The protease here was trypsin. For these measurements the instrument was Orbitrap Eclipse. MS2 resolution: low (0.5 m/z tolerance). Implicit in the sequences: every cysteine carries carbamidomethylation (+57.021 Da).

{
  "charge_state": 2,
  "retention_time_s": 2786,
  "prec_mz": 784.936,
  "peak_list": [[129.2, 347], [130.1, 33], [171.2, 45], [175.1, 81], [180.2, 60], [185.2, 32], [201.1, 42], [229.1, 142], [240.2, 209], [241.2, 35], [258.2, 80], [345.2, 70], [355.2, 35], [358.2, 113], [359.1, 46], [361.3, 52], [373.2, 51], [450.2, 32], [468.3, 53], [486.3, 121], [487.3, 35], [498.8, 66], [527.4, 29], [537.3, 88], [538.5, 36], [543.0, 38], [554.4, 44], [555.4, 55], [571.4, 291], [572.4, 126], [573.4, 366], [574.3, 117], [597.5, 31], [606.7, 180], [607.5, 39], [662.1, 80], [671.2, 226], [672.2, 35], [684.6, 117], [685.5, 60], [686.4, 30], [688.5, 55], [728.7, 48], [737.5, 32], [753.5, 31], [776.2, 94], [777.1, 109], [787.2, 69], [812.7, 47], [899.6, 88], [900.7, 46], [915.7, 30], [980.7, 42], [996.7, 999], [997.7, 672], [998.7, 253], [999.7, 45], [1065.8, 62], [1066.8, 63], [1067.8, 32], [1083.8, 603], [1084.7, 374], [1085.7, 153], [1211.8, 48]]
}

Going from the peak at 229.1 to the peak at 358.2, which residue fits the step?
The peaks are 129.1 apart, matching glutamate (E) with residue mass 129.0.

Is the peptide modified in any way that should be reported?
None.

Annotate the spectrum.
y1 175.1
y3 361.3
y5 571.4
y6 684.6
y7 812.7
y8 899.6
y9 996.7
y10 1083.8
y11 1211.8
y11++ 606.7
y12++ 671.2
b2 229.1
b3 358.2
b4 486.3
b5 573.4
y5-NH3 554.4
y10-H2O 1065.8
b4-H2O 468.3
b5-H2O 555.4
b9-H2O 980.7
a2 201.1
parent-H2O++ 776.2
b4 isotope 487.3
y5 isotope 572.4
b5 isotope 574.3
y6 isotope 685.5
y8 isotope 900.7
y9 isotope 997.7
y10 isotope 1084.7

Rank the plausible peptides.
  LDEKSPSQLPISVR (prob. 99%)

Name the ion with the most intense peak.
The ion y9 accounts for m/z 996.7: the last 9 residues (PSQLPISVR), charge 1+.

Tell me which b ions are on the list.
b2, b3, b4 and b5.